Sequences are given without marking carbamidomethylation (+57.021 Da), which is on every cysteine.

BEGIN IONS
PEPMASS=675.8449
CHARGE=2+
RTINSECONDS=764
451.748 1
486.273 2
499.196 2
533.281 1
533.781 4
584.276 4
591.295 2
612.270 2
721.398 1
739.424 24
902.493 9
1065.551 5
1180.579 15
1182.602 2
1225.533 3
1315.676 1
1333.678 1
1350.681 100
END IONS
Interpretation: GIDYYPRPNAGK
Estimated confidence: 90%
Could also be: none found
Monoisotopic mass: 1349.6728 Da
Matched intensity: 91%
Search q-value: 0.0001
Neutral mass: 1349.675 Da
Residues whose order the peaks leave open: G1-I2, P6-R7, P8-K12
Peak labels: 486.273 y5, 739.424 y7, 902.493 y8, 451.748 y8^2, 1065.551 y9, 533.281 y9^2, 1180.579 y10, 612.270 b5, 584.276 a5, 1350.681 p

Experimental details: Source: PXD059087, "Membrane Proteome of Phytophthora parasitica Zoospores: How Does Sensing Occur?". This one is from Phytophthora nicotianae. Sample conditions: material: zoospore flagella membrane fraction; time: zoospore stage; medium: V8 liquid medium, then 2% water agar for 7 days, zoospores released in water; extract: membrane-enriched (Mem-PER), SDS-PAGE gel band in-gel tryptic digest. Digestion protease: trypsin. The instrument in this experiment was timsTOF Pro.